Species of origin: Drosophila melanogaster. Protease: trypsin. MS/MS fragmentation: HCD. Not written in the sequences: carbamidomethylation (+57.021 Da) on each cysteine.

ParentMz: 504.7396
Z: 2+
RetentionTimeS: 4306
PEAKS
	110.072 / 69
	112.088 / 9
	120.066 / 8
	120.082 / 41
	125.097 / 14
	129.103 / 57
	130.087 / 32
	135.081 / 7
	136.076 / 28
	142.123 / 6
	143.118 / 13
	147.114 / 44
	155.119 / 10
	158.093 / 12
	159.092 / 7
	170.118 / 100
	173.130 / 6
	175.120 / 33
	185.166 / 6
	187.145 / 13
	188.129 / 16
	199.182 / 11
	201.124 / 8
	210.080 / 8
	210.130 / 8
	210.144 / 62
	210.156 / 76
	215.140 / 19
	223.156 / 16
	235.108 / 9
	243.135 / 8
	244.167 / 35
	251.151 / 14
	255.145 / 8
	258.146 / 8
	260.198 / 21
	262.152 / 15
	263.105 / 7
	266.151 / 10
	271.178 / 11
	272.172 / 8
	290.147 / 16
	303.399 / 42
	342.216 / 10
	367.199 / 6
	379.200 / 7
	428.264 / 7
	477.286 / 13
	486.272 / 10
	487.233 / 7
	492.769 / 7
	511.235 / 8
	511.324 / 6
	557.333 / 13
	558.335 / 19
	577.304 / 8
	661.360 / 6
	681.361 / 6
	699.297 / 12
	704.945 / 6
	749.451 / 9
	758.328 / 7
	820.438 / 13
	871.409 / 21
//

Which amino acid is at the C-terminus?
Lysine, K.

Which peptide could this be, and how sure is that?
HLEMMGYK - 99%

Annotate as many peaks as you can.
  110.072 Imm-H
  129.103 y(1)-H2O
  130.087 y(1)-NH3
  136.076 Imm-Y
  147.114 y(1)
  223.156 a(2)
  251.151 b(2)
  367.199 y(3)
  511.235 b(4)
  699.297 b(6)
  758.328 y(6)
  871.409 y(7)